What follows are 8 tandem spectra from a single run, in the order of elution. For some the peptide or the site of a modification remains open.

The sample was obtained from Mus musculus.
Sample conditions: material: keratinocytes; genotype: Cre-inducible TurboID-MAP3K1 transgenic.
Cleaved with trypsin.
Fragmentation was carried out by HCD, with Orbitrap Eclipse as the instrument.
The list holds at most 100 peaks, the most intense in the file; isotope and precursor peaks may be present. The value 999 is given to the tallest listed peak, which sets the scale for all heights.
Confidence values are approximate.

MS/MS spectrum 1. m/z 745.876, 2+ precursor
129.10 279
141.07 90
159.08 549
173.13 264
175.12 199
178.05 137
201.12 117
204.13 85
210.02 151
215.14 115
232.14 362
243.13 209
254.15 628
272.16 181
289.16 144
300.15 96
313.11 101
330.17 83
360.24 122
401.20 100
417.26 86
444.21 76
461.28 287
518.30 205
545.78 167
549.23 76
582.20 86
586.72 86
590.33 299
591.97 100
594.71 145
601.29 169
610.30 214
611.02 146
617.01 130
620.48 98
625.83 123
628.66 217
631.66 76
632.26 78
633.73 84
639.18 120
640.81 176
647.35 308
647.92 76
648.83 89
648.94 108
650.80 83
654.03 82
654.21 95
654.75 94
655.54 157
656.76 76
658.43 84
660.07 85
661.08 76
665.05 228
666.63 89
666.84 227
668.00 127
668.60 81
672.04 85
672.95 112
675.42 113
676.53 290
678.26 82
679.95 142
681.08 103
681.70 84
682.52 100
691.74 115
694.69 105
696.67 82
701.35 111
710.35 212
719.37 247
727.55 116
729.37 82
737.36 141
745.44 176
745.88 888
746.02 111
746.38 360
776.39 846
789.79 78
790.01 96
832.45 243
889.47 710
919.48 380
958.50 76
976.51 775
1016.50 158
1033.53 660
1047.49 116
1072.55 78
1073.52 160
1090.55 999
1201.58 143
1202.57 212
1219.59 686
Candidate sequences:
  ASLENSLE(cam)ETKGR | 40%
  ASLENSLEE(cam)TKGR | 25%
  ASLENSLEETK(cam)GR | 5%
Peak annotations (top candidate):
* 141.07 = b2-H2O
* 159.08 = b2
* 173.13 = internal SL-CO
* 175.12 = y1
* 201.12 = internal SL
* 215.14 = internal LE-CO
* 232.14 = y2
* 243.13 = internal LE
* 254.15 = b3-H2O
* 272.16 = b3
* 300.15 = internal LE(cam)
* 330.17 = internal SLE
* 360.24 = y3
* 401.20 = b4
* 444.21 = internal SLEN
* 461.28 = y4
* 545.78 = y9++
* 590.33 = y5
* 601.29 = y10-H2O++
* 610.30 = y10++
* 666.84 = y11++
* 701.35 = y12-H2O++
* 710.35 = y12++
* 737.36 = parent-NH3++
* 745.88 = parent++
* 746.38 = parent++ iso1
* 776.39 = y6
* 889.47 = y7
* 958.50 = y8-H2O
* 976.51 = y8
* 1072.55 = y9-H2O
* 1073.52 = y9-NH3
* 1090.55 = y9
* 1201.58 = y10-H2O
* 1202.57 = y10-NH3
* 1219.59 = y10

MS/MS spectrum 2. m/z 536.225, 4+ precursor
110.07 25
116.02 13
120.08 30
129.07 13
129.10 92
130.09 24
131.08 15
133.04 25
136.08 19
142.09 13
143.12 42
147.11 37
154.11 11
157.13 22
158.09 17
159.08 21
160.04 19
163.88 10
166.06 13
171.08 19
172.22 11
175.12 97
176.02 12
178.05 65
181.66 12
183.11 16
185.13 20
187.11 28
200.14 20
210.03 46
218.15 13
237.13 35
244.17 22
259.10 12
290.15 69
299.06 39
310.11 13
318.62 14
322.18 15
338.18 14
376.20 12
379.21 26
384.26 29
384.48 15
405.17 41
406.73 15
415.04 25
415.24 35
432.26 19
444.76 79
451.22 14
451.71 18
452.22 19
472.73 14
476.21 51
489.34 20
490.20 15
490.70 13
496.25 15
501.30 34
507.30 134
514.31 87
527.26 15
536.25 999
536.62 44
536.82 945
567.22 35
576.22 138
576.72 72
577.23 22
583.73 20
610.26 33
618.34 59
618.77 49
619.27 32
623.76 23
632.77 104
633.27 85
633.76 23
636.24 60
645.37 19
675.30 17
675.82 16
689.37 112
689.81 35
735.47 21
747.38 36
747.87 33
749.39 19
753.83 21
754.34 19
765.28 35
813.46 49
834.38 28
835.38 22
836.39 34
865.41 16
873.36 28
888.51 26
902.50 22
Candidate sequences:
  (fo)-VHKEC(cam)C(cam)HGDLLEC(cam)ADDR | 60%
  VHK(fo)EC(cam)C(cam)HGDLLEC(cam)ADDR | 30%
Peak annotations (top candidate):
* 110.07 = imm H
* 133.04 = imm C(cam)
* 158.09 = y1-NH3
* 175.12 = y1
* 237.13 = a2
* 290.15 = y2
* 310.11 = y5-NH3++
* 318.62 = y5++
* 376.20 = b3-NH3
* 384.48 = b9+++
* 405.17 = y3
* 476.21 = y4
* 490.20 = b7++
* 490.70 = b7++ iso1
* 567.22 = b9-H2O++
* 576.22 = b9++
* 576.72 = b9++ iso1
* 577.23 = b9++ iso2
* 623.76 = b10-H2O++
* 632.77 = b10++
* 633.27 = b10++ iso1
* 633.76 = b10++ iso2
* 636.24 = y5
* 753.83 = b12++
* 754.34 = b12++ iso1
* 765.28 = y6

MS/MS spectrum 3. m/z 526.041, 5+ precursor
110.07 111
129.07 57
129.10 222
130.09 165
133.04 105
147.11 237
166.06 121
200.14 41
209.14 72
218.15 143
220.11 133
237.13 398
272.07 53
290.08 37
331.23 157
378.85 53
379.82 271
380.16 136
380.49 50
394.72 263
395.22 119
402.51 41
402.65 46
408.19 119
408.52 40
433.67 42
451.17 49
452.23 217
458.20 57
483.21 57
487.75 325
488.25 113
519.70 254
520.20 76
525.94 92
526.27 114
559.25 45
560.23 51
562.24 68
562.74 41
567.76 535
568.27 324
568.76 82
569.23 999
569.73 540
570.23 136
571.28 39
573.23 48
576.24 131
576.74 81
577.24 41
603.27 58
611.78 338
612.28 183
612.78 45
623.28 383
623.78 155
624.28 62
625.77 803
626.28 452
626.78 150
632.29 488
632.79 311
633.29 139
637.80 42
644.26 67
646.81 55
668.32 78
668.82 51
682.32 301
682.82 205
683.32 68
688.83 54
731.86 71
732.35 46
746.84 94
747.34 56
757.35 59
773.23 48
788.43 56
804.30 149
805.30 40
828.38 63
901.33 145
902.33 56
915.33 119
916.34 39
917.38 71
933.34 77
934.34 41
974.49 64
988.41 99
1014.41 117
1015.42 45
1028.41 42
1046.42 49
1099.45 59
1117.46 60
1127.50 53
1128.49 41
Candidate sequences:
  VHKE(me)C(cam)C(cam)HGDLLEC(cam)ADDRADLAK | 70%
  VHK(me)EC(cam)C(cam)HGDLLEC(cam)ADDRADLAK | 15%
Peak annotations (top candidate):
* 110.07 = imm H
* 129.10 = y1-H2O
* 130.09 = y1-NH3
* 133.04 = imm C(cam)
* 147.11 = y1
* 200.14 = y2-H2O
* 209.14 = a2
* 218.15 = y2
* 237.13 = b2
* 272.07 = internal EC(cam)-H2O
* 290.08 = internal EC(cam)
* 331.23 = y3
* 378.85 = y10+++
* 379.82 = b9+++
* 380.16 = b9+++ iso1
* 380.49 = b9+++ iso2
* 394.72 = y7++
* 395.22 = y7++ iso1
* 452.23 = y8++
* 458.20 = internal ADDR
* 483.21 = b7++
* 487.75 = y9++
* 488.25 = y9++ iso1
* 559.25 = y10-NH3++
* 560.23 = b9-H2O++
* 567.76 = y10++
* 568.27 = y10++ iso1
* 568.76 = y10++ iso2
* 569.23 = b9++
* 569.73 = b9++ iso1
* 570.23 = b9++ iso2
* 623.28 = y11-H2O++
* 623.78 = y11-H2O++ iso1
* 624.28 = y11-H2O++ iso2
* 625.77 = b10++
* 626.28 = b10++ iso1
* 626.78 = b10++ iso2
* 632.29 = y11++
* 632.79 = y11++ iso1
* 633.29 = y11++ iso2
* 668.32 = b5
* 682.32 = b11++
* 682.82 = b11++ iso1
* 683.32 = b11++ iso2
* 688.83 = y12++
* 746.84 = b12++
* 747.34 = b12++ iso1
* 788.43 = y7
* 974.49 = y9

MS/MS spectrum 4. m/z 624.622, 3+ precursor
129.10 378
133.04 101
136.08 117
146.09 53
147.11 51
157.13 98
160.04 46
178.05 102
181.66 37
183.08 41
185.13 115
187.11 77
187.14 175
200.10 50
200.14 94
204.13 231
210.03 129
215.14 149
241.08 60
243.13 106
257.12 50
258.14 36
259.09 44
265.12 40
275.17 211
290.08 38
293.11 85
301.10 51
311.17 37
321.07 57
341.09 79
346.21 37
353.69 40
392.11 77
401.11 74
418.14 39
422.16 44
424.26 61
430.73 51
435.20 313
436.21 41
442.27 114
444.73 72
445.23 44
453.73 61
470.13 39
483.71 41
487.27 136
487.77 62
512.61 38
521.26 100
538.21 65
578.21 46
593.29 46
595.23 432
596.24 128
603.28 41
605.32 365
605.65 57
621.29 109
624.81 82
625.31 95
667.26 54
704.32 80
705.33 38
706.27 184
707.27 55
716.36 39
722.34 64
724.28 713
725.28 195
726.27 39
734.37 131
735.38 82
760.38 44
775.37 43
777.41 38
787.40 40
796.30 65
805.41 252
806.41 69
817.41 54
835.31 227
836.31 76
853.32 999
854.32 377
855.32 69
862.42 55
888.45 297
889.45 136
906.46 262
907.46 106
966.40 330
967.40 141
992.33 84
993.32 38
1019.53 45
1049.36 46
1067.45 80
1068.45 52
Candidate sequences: unknown

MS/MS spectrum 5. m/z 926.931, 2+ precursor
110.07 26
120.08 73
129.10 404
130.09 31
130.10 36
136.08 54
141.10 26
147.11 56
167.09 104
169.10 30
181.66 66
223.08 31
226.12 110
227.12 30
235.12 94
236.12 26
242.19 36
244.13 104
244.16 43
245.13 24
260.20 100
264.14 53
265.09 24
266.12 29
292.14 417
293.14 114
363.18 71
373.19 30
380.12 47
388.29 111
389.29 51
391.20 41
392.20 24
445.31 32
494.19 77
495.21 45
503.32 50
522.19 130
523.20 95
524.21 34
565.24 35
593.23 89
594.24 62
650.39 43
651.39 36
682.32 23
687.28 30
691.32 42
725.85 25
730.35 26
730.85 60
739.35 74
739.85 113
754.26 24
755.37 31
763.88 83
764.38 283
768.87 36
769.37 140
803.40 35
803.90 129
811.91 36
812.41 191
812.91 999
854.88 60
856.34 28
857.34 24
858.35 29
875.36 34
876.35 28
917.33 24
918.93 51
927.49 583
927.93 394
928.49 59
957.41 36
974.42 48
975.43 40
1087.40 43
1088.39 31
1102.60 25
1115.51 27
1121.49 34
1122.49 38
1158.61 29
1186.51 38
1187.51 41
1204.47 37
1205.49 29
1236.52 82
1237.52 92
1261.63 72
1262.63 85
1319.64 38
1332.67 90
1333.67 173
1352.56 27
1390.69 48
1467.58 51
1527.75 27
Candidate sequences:
  DDPH(cam)AC(cam)YSTVFDKLK | 30%
Peak annotations:
* 110.07 = imm H
* 120.08 = imm F
* 129.10 = y1-H2O
* 130.09 = y1-NH3
* 130.10 = y1-H2O iso1
* 136.08 = imm Y
* 147.11 = y1
* 242.19 = y2-H2O
* 260.20 = y2
* 388.29 = y3
* 389.29 = y3 iso1
* 503.32 = y4
* 522.19 = b4
* 523.20 = b4 iso1
* 524.21 = b4 iso2
* 565.24 = a5
* 593.23 = b5
* 594.24 = b5 iso1
* 650.39 = y5
* 651.39 = y5 iso1
* 803.40 = y13-NH3++
* 811.91 = y13++

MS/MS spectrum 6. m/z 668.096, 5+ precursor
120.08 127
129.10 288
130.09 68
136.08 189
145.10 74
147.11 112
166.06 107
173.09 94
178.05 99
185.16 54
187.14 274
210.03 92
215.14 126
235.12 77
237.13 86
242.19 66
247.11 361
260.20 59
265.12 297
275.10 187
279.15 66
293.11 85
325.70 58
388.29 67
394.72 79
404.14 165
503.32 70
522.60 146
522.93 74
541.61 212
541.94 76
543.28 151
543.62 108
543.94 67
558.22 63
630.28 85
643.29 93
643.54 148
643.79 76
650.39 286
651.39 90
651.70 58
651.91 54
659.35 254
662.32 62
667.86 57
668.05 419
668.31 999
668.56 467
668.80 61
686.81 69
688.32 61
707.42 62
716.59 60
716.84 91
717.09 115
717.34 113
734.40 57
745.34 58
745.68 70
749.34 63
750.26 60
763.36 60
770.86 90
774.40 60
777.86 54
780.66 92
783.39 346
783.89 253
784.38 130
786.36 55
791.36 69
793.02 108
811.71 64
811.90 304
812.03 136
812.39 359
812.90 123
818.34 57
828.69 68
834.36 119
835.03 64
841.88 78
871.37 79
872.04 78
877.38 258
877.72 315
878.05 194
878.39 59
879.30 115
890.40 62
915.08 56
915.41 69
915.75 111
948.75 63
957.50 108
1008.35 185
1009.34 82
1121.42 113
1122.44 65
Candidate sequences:
  EYEATLEEC(cam)C(cam)AKDDPH(cam)AC(cam)YSTVFDKLK | 10%
  EYEATLEEC(cam)C(cam)AKD(cam)DPHAC(cam)YSTVFDKLK | 5%
  EYEATLEEC(cam)C(cam)AKDD(cam)PHAC(cam)YSTVFDKLK | 5%
  EYEATLEE(cam)C(cam)C(cam)AKDDPHAC(cam)YSTVFDKLK | 5%
Peak annotations (top candidate):
* 120.08 = imm F
* 129.10 = y1-H2O
* 130.09 = y1-NH3
* 136.08 = imm Y
* 147.11 = y1
* 242.19 = y2-H2O
* 260.20 = y2
* 265.12 = a2
* 275.10 = b2-H2O
* 293.11 = b2
* 325.70 = y5++
* 388.29 = y3
* 404.14 = b3-H2O
* 503.32 = y4
* 541.61 = y13+++
* 541.94 = y13+++ iso1
* 650.39 = y5
* 651.39 = y5 iso1
* 791.36 = y19+++
* 811.90 = y13++
* 818.34 = b7-H2O
* 834.36 = y20+++
* 877.38 = y21+++
* 877.72 = y21+++ iso1
* 878.05 = y21+++ iso2
* 878.39 = y21+++ iso3
* 915.08 = y22+++
* 948.75 = y23+++

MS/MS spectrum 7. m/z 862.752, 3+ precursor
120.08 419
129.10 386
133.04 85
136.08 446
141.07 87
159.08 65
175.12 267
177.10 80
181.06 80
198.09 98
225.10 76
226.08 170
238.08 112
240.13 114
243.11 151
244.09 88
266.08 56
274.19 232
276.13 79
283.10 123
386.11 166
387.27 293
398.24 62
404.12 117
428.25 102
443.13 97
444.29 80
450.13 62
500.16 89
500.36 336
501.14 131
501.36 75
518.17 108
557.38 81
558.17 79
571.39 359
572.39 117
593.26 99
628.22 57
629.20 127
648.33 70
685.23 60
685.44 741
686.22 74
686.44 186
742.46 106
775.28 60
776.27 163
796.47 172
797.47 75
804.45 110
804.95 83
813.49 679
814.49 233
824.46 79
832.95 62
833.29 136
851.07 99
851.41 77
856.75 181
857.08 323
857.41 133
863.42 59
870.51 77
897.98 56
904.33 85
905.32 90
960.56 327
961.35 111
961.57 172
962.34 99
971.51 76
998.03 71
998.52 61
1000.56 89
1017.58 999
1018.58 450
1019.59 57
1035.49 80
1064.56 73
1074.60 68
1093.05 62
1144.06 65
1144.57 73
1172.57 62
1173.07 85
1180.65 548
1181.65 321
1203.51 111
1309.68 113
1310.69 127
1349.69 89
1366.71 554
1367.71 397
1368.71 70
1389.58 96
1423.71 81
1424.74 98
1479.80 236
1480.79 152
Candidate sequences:
  QNC(cam)DQFE(cam)KLGEYGFQNALIVR | 65%
  QNC(cam)DQFEK(cam)LGEYGFQNALIVR | 10%
Peak annotations (top candidate):
* 120.08 = imm F
* 133.04 = imm C(cam)
* 136.08 = imm Y
* 175.12 = y1
* 225.10 = b2-H2O
* 226.08 = b2-NH3
* 243.11 = b2
* 244.09 = internal DQ
* 274.19 = y2
* 276.13 = internal QF
* 386.11 = b3-NH3
* 387.27 = y3
* 404.12 = internal C(cam)DQ
* 428.25 = internal E(cam)KL
* 500.16 = b4-H2O
* 500.36 = y4
* 501.14 = b4-NH3
* 501.36 = y4 iso1
* 518.17 = b4
* 571.39 = y5
* 572.39 = y5 iso1
* 628.22 = b5-H2O
* 629.20 = b5-NH3
* 685.44 = y6
* 686.44 = y6 iso1
* 775.28 = b6-H2O
* 776.27 = b6-NH3
* 796.47 = y7-NH3
* 797.47 = y7-NH3 iso1
* 804.45 = y14++
* 804.95 = y14++ iso1
* 813.49 = y7
* 814.49 = y7 iso1
* 856.75 = parent-H2O+++
* 857.08 = parent-NH3+++
* 857.41 = parent-NH3+++ iso1
* 960.56 = y8
* 961.35 = b7-H2O
* 961.57 = y8 iso1
* 962.34 = b7-H2O iso1
* 1000.56 = y9-NH3
* 1017.58 = y9
* 1018.58 = y9 iso1
* 1019.59 = y9 iso2
* 1172.57 = y19++
* 1173.07 = y19++ iso1
* 1180.65 = y10
* 1181.65 = y10 iso1
* 1203.51 = b9-NH3
* 1309.68 = y11
* 1310.69 = y11 iso1
* 1349.69 = y12-NH3
* 1366.71 = y12
* 1367.71 = y12 iso1
* 1368.71 = y12 iso2
* 1389.58 = b11-NH3
* 1479.80 = y13
* 1480.79 = y13 iso1

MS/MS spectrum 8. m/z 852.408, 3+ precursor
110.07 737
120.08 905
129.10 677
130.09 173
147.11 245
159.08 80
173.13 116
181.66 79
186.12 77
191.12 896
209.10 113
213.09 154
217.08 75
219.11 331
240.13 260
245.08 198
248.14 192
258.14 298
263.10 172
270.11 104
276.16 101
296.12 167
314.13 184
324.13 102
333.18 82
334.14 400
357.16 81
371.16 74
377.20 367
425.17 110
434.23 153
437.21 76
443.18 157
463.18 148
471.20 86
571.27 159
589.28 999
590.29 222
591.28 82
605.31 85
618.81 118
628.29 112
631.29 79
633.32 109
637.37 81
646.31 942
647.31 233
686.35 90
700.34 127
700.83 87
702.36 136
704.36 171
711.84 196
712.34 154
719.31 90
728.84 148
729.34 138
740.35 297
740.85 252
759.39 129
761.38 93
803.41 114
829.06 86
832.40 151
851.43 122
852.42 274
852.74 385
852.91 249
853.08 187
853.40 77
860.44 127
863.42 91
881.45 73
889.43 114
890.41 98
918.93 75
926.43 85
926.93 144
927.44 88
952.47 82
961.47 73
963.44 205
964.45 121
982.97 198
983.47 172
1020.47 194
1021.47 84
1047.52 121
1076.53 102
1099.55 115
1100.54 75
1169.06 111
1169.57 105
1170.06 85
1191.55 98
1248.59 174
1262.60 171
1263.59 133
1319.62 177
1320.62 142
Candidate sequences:
  AFDEKLFTFHAD(cam)IC(cam)TLPDTEK | 65%
  AFDEKLFTFH(cam)ADIC(cam)TLPDTEK | 5%
Peak annotations (top candidate):
* 110.07 = imm H
* 120.08 = imm F
* 129.10 = y1-H2O
* 130.09 = y1-NH3
* 147.11 = y1
* 191.12 = a2
* 209.10 = internal HA
* 213.09 = internal PD
* 217.08 = internal DT
* 219.11 = b2
* 245.08 = internal DE
* 258.14 = y2-H2O
* 263.10 = internal FD
* 276.16 = y2
* 296.12 = internal PDT-H2O
* 314.13 = internal PDT
* 334.14 = b3
* 377.20 = y3
* 443.18 = internal PDTE
* 463.18 = b4
* 571.27 = y5-H2O
* 589.28 = y5
* 590.29 = y5 iso1
* 591.28 = b5
* 618.81 = b10++
* 686.35 = b6-H2O
* 702.36 = y6
* 704.36 = b6
* 728.84 = y12++
* 729.34 = y12++ iso1
* 740.35 = b12++
* 740.85 = b12++ iso1
* 803.41 = y7
* 918.93 = b15-NH3++
* 926.43 = y15++
* 926.93 = y15++ iso1
* 927.44 = y15++ iso2
* 952.47 = b8
* 963.44 = y8
* 964.45 = y8 iso1
* 982.97 = y16++
* 983.47 = y16++ iso1
* 1076.53 = y9
* 1099.55 = b9
* 1100.54 = b9 iso1
* 1169.06 = y19++
* 1169.57 = y19++ iso1
* 1170.06 = y19++ iso2
* 1248.59 = y10
* 1319.62 = y11
* 1320.62 = y11 iso1